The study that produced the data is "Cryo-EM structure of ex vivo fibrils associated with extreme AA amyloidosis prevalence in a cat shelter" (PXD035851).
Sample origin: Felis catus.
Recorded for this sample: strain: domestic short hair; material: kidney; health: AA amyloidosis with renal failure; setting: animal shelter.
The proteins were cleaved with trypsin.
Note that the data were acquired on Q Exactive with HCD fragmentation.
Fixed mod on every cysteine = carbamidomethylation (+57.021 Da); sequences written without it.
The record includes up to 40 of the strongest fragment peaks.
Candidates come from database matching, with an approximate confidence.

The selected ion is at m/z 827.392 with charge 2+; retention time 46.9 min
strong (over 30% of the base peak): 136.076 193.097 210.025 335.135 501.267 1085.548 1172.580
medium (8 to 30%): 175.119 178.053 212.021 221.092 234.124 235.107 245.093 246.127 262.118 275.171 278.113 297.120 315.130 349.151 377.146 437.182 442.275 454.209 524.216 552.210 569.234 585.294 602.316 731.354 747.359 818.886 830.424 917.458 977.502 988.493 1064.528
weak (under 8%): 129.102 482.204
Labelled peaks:
mz,ion
1085.548,y10
501.267,y4
193.097,a2
136.076,Imm-Y
335.135,b3
1172.580,y11
602.316,y5
221.092,b2
262.118,int NF
234.124,int NF-28
731.354,y6
917.458,y8
278.113,int YN
552.210,b5-17
349.151,int NFS
569.234,b5
275.171,y2
818.886,parent-17^2
585.294,y5-17
454.209,a4
235.107,int FS
830.424,y7
988.493,y9
129.102,y1-18
482.204,b4
Peptide call: GYNFSPASVETPEQK - 0.99
PTMs: none; Chemical formula: C73H108N18O26; Theoretical neutral mass: 1652.7682 Da; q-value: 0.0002; Protein: Glutathione hydrolase (GGT1, A0ABI7Z0N0); Protein's organism: Felis catus; Measured neutral mass: 1652.769 Da